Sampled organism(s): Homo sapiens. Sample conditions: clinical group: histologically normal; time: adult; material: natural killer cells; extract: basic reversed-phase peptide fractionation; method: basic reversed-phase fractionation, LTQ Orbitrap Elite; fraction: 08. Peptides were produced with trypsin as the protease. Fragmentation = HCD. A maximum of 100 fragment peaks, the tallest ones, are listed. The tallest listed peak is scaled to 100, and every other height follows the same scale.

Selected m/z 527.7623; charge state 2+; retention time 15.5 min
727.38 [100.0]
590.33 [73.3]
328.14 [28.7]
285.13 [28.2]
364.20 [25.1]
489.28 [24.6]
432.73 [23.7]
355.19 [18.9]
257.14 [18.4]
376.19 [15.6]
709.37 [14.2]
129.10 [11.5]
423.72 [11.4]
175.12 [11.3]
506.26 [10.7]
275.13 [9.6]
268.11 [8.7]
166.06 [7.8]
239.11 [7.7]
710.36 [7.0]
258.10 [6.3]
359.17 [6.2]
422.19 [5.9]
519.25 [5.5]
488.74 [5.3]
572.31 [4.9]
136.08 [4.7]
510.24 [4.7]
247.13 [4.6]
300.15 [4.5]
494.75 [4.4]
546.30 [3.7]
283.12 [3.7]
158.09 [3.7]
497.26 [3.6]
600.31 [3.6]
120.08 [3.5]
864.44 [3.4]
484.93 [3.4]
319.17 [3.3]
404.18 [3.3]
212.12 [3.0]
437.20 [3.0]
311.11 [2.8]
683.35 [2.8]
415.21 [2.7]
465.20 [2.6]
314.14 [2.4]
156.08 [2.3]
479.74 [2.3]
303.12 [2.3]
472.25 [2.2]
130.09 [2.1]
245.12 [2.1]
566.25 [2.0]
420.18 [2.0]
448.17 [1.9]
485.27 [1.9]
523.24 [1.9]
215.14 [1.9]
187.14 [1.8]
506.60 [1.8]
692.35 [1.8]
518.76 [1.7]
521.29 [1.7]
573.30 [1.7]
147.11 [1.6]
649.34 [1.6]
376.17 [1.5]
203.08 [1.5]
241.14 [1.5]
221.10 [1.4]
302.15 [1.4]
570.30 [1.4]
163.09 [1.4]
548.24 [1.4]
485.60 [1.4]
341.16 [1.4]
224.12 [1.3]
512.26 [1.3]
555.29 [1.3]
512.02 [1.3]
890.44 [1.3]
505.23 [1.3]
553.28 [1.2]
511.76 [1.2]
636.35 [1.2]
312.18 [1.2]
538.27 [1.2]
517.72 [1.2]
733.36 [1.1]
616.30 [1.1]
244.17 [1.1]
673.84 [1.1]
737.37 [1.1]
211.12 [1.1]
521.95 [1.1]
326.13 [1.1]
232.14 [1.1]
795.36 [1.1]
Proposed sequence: [+43.0058]-FHHTIGGSR
Est. probability: 99%
Other contenders: none
Elemental formula: C45H67N17O13
Calculated mass: 1053.5104 Da
Precursor error: -0.4 ppm
Share of listed intensity explained: 68%
Species: Homo sapiens
Identified fragments:
120.08: immonium F
158.09: y1-NH3
163.09: a1
175.12: y1
187.14: internal-TI-CO
211.12: internal-HT-CO
215.14: internal-TI
221.10: internal-HT-H2O
239.11: internal-HT
245.12: y2-NH3
247.13: internal-HH-CO
275.13: internal-HH
300.15: a2
302.15: y3-NH3
319.17: y3
328.14: b2
355.19: y7-H2O(2+)
359.17: y4-NH3
364.20: y7(2+)
376.17: internal-HHT
376.19: y4
423.72: y8-H2O(2+)
432.73: y8(2+)
437.20: a3
465.20: b3
472.25: y5-NH3
489.28: y5
518.76: parent-H2O(2+)
519.25: parent-NH3(2+)
548.24: b4-H2O
566.25: b4
572.31: y6-H2O
573.30: y6-NH3
590.33: y6
709.37: y7-H2O
710.36: y7-NH3
727.38: y7
864.44: y8